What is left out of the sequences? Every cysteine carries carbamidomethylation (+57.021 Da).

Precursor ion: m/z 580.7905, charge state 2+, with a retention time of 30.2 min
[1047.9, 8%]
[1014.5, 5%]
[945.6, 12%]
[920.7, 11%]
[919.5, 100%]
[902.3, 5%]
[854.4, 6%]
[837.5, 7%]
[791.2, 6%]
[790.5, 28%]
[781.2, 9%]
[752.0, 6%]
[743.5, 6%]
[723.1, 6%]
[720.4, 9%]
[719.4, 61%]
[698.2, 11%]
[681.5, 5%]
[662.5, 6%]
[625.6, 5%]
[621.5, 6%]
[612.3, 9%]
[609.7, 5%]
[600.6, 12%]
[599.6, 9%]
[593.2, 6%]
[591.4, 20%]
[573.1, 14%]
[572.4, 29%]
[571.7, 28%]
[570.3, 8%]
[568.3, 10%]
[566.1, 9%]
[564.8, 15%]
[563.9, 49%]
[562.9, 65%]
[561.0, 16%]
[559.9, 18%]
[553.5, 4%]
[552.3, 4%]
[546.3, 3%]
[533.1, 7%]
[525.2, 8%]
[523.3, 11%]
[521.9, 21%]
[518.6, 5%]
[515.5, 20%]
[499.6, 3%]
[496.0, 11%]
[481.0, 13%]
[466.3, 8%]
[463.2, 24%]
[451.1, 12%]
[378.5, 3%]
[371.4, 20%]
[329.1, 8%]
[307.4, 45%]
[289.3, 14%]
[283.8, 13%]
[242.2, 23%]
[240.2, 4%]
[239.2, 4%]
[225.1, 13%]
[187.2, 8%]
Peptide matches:
- LQEAGAQGVCK	high
Mods: only the fixed ones; Share of listed intensity explained: 47%; Cleavages seen: 8 of 10; Observed mass: 1159.566 Da
Peak identities: 307.4 = y2, 463.2 = y4, 591.4 = y5, 662.5 = y6, 719.4 = y7, 790.5 = y8, 919.5 = y9, 242.2 = b2, 371.4 = b3, 570.3 = b6, 854.4 = b9, 1014.5 = b10, 289.3 = y2-H2O, 515.5 = y10-H2O++, 552.3 = b6-H2O, 681.5 = b7-NH3, 837.5 = b9-NH3, 571.7 = precursor-H2O++, 720.4 = y7 isotope, 920.7 = y9 isotope

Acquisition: The sample was taken from Oncorhynchus mykiss. Sample conditions: material: egg; extract: 1% SDS lysate, in-gel trypsin digest. Protein digestion was performed with trypsin. Instrument: LTQ Orbitrap Elite, CID. MS2 resolution: low (0.5 m/z tolerance).